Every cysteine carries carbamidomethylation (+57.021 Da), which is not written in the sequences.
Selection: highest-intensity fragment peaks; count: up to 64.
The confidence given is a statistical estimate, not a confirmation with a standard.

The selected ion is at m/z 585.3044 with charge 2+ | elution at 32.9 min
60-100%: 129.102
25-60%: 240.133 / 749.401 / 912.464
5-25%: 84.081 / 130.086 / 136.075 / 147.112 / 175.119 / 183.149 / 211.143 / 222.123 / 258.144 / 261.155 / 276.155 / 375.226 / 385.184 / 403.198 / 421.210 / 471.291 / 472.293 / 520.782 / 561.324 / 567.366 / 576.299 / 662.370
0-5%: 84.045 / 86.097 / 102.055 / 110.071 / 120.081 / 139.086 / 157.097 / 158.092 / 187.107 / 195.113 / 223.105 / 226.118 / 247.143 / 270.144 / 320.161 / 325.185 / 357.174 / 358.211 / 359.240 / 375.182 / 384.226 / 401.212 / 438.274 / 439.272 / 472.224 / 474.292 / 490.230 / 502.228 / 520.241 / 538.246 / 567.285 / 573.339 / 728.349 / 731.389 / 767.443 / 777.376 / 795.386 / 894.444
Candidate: EKYSTSVVEK (99%)
Calculated mass: 1168.5976 Da
Precursor mass error: -2.8 ppm
Explained intensity: 74%
Backbone bonds with an ion: 9 of 9
Protein: Rab11 family-interacting protein 5 (Rab11fip5, Q8R361)
Precursor neutral mass: 1168.594 Da
Residues whose order the peaks leave open: none
Annotated peaks: imm E-H2O at 84.05 | imm K-NH3 at 84.08 | a1+ at 102.06 | y1-H2O+ at 129.10 | y1-NH3+ at 130.09 | imm Y at 136.08 | y1+ at 147.11 | int. SV at 187.11 | b2-H2O+ at 240.13 | b2+ at 258.14 | y2+ at 276.16 | y3+ at 375.23 | b3-H2O+ at 403.20 | b3+ at 421.21 | y4+ at 474.29 | b4-H2O+ at 490.23 | y9++ at 520.78 | y5+ at 561.32 | p-H2O++ at 576.30 | y6+ at 662.37 | y7-H2O+ at 731.39 | y7+ at 749.40 | b7-H2O+ at 777.38 | b7+ at 795.39 | y8+ at 912.46

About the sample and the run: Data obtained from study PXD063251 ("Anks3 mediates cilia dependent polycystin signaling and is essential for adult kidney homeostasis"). Material from Mus musculus was analysed. Digestion protease: trypsin. Spectrometer: Q Exactive Plus.